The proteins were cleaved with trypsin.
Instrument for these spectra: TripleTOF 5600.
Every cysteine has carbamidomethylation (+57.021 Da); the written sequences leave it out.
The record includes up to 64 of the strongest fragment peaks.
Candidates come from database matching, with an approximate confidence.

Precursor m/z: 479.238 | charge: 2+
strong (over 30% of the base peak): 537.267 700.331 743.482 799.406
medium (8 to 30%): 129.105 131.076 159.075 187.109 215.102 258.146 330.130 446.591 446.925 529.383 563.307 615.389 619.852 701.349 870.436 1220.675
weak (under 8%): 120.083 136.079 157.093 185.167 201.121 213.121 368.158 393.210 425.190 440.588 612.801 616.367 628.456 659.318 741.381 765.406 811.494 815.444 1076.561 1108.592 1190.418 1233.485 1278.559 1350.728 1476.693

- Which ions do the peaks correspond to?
  537.267 -> y5 | 700.331 -> y6 +Y | 799.406 -> y7 +V | 870.436 -> y8 +A | 159.075 -> b2 +SA | 258.146 -> b3 +V | 368.158 -> int. YGF | 120.083 -> immonium F

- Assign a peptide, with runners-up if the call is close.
  SAVYGFADK
Confidence: confident

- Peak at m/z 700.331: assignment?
  The ion at m/z 700.331 is y6, corresponding to the last 6 residues (YGFADK), charge 1+.

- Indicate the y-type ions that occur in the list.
  y5, y6, y7 and y8.

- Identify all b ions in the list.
  b2 and b3.

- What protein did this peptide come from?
  Saccharopine dehydrogenase-like oxidoreductase (SCCPDH, A0A4X1T7E3), residues 199 to 207; it is shared, with other genes numbering 7.